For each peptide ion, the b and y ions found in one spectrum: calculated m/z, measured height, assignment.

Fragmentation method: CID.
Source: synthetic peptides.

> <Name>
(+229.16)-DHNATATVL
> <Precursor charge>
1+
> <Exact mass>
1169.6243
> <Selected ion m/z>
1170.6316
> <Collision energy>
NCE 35
# m/z, int, annotation
345.197, 3, b_1
482.256, 9, b_2
596.299, 20, b_3
667.336, 24, b_4
768.384, 24, b_5
826.442, 17, y_8
839.421, 50, b_6
940.469, 37, b_7
1039.537, 100, b_8

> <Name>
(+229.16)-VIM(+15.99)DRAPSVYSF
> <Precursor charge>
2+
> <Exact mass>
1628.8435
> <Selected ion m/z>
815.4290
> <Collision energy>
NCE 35
# m/z, int, annotation
329.239, 20, b_1
607.842, 20, b_9++
689.374, 80, b_10++
704.385, 40, b_4
732.890, 80, b_11++
926.473, 100, y_8

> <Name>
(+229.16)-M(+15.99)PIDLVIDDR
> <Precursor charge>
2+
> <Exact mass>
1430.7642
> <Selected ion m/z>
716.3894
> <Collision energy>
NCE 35
# m/z, int, annotation
290.146, 100, y_2
377.206, 40, b_1
702.369, 60, b_4
730.409, 100, y_6
1055.573, 60, y_9
1142.633, 80, b_8
1257.660, 40, b_9

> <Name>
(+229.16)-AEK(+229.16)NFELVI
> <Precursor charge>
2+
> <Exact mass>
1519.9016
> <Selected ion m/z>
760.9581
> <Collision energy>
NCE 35
# m/z, int, annotation
430.250, 2, b_2
451.279, 3, b_4++
524.813, 7, b_5++
589.335, 69, b_6++
645.877, 78, b_7++
695.411, 100, b_8++
1091.666, 2, y_7
1177.662, 2, b_6
1290.746, 1, b_7

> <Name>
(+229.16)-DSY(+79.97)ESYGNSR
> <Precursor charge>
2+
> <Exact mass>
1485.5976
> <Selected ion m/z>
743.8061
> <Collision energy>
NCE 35
# m/z, int, annotation
262.151, 14, y_2
342.159, 6, y_6++
345.197, 69, b_1
376.194, 17, y_3
432.229, 13, b_2
433.215, 45, y_4
571.711, 1, y_9++
596.279, 35, y_5
675.259, 6, b_3
683.311, 100, y_6
804.301, 89, b_4
812.353, 17, y_7
891.333, 25, b_5
1054.397, 31, b_6
1055.383, 23, y_8
1111.418, 31, b_7
1142.415, 78, y_9
1225.461, 35, b_8
1312.493, 23, b_9

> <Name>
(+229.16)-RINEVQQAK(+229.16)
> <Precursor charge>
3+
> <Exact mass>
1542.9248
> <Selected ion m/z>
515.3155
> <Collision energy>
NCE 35
# m/z, int, annotation
188.642, 9, y_1++
193.639, 4, b_1++
224.160, 2, y_2++
288.189, 4, y_3++
307.203, 18, b_3++
352.219, 13, y_4++
371.724, 91, b_4++
376.276, 85, y_1
386.271, 11, b_1
401.753, 20, y_5++
421.258, 55, b_5++
447.313, 98, y_2
466.274, 4, y_6++
485.288, 100, b_6++
499.355, 27, b_2
523.296, 7, y_7++
549.317, 84, b_7++
575.371, 73, y_3
584.835, 36, b_8++
613.398, 5, b_3
703.430, 36, y_4
742.441, 18, b_4
802.498, 13, y_5
841.509, 16, b_5
931.541, 4, y_6
969.568, 16, b_6
1168.664, 4, b_8

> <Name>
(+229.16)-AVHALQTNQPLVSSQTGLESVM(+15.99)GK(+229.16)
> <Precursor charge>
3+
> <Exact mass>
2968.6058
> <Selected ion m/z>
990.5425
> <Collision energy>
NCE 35
# m/z, int, annotation
301.207, 2, b_1
304.690, 2, b_4++
361.232, 1, b_5++
376.276, 8, y_1
383.720, 1, y_5++
400.276, 4, b_2
425.261, 3, b_6++
433.297, 17, y_2
475.785, 1, b_7++
532.806, 8, b_8++
537.335, 9, b_3
580.333, 31, y_3
583.818, 1, y_9++
596.835, 3, b_9++
608.372, 9, b_4
645.362, 8, b_10++
647.847, 2, y_10++
679.401, 18, y_4
691.363, 3, y_11++
701.904, 43, b_11++
721.456, 16, b_5
734.879, 6, y_12++
751.438, 53, b_12++
766.433, 50, y_5
794.954, 18, b_13++
838.470, 4, b_14++
840.956, 3, y_14++
849.514, 16, b_6
895.476, 43, y_6
902.499, 19, b_15++
950.562, 9, b_7
953.511, 57, y_16++
1008.560, 13, y_7
1010.533, 2, y_17++
1038.076, 29, b_18++
1061.057, 3, y_18++
1064.605, 15, b_8
1065.581, 52, y_8
1102.597, 100, b_19++
1125.086, 3, y_19++
1146.113, 13, b_20++
1166.629, 38, y_9
1181.628, 7, y_20++
1192.664, 53, b_9
1195.647, 38, b_21++
1217.146, 2, y_21++
1269.165, 44, b_22++
1285.676, 5, y_22++
1289.716, 2, b_10
1294.687, 11, y_10
1297.676, 15, b_23++
1335.210, 2, y_23++
1381.719, 18, y_11
1402.800, 7, b_11
1468.751, 52, y_12
1501.869, 15, b_12
1567.820, 9, y_13
1588.901, 3, b_13
1675.933, 2, b_14
1680.904, 2, y_14
1777.957, 13, y_15
1803.991, 3, b_15

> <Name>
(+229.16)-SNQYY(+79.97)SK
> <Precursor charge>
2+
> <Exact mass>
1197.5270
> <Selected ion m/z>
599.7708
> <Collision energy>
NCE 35
# m/z, int, annotation
234.145, 9, y_2
317.202, 3, b_1
384.652, 2, y_5++
431.245, 6, b_2
441.673, 3, y_6++
477.174, 19, y_3
559.304, 100, b_3
640.238, 6, y_4
722.367, 42, b_4
882.339, 5, y_6
965.397, 34, b_5
1052.429, 14, b_6

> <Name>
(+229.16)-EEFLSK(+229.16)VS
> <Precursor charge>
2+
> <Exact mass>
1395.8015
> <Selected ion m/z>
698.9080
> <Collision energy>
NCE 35
# m/z, int, annotation
359.213, 14, b_1
488.255, 25, b_2
519.805, 1, y_7++
562.376, 8, y_3
596.853, 100, b_6++
635.324, 17, b_3
646.387, 90, b_7++
649.408, 24, y_4
748.408, 14, b_4
762.492, 16, y_5
835.440, 7, b_5
909.561, 25, y_6
1038.603, 16, y_7